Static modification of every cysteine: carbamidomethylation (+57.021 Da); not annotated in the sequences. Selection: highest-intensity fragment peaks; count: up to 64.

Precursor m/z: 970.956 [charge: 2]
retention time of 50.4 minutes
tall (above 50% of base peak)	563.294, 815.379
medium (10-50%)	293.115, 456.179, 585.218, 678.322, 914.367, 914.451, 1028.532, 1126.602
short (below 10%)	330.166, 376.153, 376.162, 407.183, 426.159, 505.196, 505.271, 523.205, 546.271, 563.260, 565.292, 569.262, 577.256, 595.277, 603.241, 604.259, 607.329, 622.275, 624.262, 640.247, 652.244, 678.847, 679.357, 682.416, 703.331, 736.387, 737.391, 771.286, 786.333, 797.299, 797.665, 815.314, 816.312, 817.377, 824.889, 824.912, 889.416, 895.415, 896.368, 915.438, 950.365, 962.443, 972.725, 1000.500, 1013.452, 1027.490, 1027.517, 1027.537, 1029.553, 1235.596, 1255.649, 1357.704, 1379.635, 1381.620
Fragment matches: {"y4": 563.294, "y5": 678.322, "y6": 815.379, "y7": 914.451, "y8": 1027.537, "y9": 1126.602, "y10": 1255.649, "y11^2+": 678.847, "y13^2+": 824.912, "y14^2+": 889.416, "b2": 293.115, "b3": 456.179, "b4": 585.218, "b6": 815.314, "b7": 914.367, "y4-NH3": 546.271, "y8-H2O^2+": 505.271, "b6-H2O": 797.299, "b7-H2O": 896.368, "p-NH3^2+": 962.443, "int. TEV": 330.166, "int. DPY": 376.153, "int. EYQ(deam)T": 523.205}
Plausible peptides:
- YEYQ(deam)TEVLVHDPYQR (almost certain, 99%)
Theoretical neutral mass: 1939.8952 Da | Cleavages seen: 11 of 14 | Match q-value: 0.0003 | Stretches of unproven order: P12-R15

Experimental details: Organism of origin: Adineta vaga. The sample: material: whole animal soluble protein extract. For digestion, trypsin was used. MS/MS acquired on timsTOF Pro.